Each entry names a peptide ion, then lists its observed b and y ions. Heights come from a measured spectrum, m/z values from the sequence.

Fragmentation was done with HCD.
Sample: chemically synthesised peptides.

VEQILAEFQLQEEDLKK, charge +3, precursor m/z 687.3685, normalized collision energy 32
[147.113,22%] = y1
[229.118,100%] = b2
[275.208,17%] = y2
[357.177,88%] = b3
[388.292,16%] = y3
[470.261,14%] = b4
[503.319,19%] = y4
[565.806,4%] = y9^2
[583.345,3%] = b5
[632.361,26%] = y5
[639.340,26%] = y10^2
[703.862,30%] = y11^2
[739.380,78%] = y12^2
[761.404,39%] = y6
[783.425,6%] = b7
[795.922,83%] = y13^2
[852.464,35%] = y14^2
[889.463,49%] = y7
[916.494,25%] = y15^2
[930.493,4%] = b8
[981.015,12%] = y16^2
[1002.547,71%] = y8
[1130.605,30%] = y9
[1277.674,36%] = y10
[1406.716,14%] = y11
[1477.753,22%] = y12
[1590.837,10%] = y13

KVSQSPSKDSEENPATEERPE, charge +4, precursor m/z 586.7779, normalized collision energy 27
[228.171,2%] = b2
[245.113,3%] = y2
[380.677,4%] = y6^2
[401.214,2%] = y3
[443.261,2%] = b4
[464.722,20%] = y8^2
[472.892,4%] = b13^3
[505.242,2%] = b14^3
[530.257,11%] = y4
[562.604,3%] = b16^3
[587.291,13%] = b11^2
[651.812,20%] = b12^2
[659.299,14%] = y5
[700.666,4%] = b19^3
[708.834,100%] = b13^2
[760.347,65%] = y6
[792.879,5%] = b15^2
[831.384,6%] = y7
[928.437,4%] = y8

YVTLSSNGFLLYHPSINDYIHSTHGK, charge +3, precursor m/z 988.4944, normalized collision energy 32
[147.113,9%] = y1
[204.134,7%] = y2
[263.139,100%] = b2
[341.193,28%] = y3
[364.187,59%] = b3
[442.241,15%] = y4
[477.271,4%] = b4
[529.273,32%] = y5
[666.332,41%] = y6
[686.336,4%] = y12^2
[734.863,15%] = y13^2
[779.416,10%] = y7
[803.392,16%] = y14^2
[884.924,6%] = y15^2
[941.466,15%] = y16^2
[942.479,32%] = y8
[998.008,7%] = y17^2
[1057.506,7%] = y9
[1071.542,6%] = y18^2
[1100.053,12%] = y19^2
[1149.576,4%] = b20^2
[1171.549,10%] = y10
[1200.590,12%] = y21^2
[1244.106,21%] = y22^2
[1351.172,13%] = y24^2
[1371.665,9%] = y12
[1468.718,66%] = y13
[1605.777,15%] = y14
[1768.840,6%] = y15

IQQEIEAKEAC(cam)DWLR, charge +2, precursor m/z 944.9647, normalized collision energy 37
[175.119,44%] = y1
[242.150,75%] = b2
[288.203,4%] = y2
[370.208,36%] = b3
[474.282,100%] = y3
[499.251,39%] = b4
[574.779,3%] = y9^2
[612.335,4%] = b5
[639.301,4%] = y10^2
[749.340,20%] = y5
[760.364,5%] = y12^2
[820.377,71%] = y6
[949.420,74%] = y7
[1077.515,64%] = y8
[1148.552,89%] = y9
[1277.594,99%] = y10
[1390.678,46%] = y11
[1519.721,26%] = y12
[1647.780,13%] = y13